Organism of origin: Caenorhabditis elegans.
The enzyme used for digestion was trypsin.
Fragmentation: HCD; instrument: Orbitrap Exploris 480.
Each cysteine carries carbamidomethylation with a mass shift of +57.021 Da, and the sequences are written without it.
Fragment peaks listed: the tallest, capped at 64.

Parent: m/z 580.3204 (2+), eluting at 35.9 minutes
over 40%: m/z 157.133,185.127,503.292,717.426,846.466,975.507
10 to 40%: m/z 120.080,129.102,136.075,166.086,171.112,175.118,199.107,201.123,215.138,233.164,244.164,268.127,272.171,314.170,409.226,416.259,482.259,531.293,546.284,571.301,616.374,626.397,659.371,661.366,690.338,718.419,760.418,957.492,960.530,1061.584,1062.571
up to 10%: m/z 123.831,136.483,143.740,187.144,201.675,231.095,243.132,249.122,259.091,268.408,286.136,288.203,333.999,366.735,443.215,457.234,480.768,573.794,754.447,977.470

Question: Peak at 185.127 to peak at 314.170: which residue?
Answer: The gap amounts to 129.043; the matching residue is glutamate (E) at residue mass 129.043.

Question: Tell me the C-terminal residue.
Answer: Arginine [R].

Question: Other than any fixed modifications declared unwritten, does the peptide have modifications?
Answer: No reportable modification.

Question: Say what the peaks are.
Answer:
157.133: a2
175.118: y1
185.127: b2
187.144: int(TI-CO)
201.123: int(IS)
215.138: int(TI)
231.095: int(ET)
243.132: int(LE)
259.091: int(EE)
288.203: y2
314.170: b3
416.259: y3
443.215: b4
503.292: y4
616.374: y5
717.426: y6
846.466: y7
957.492: y8-H2O
975.507: y8

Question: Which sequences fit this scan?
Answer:
#1 ALEETISQLR (confidence 0.99)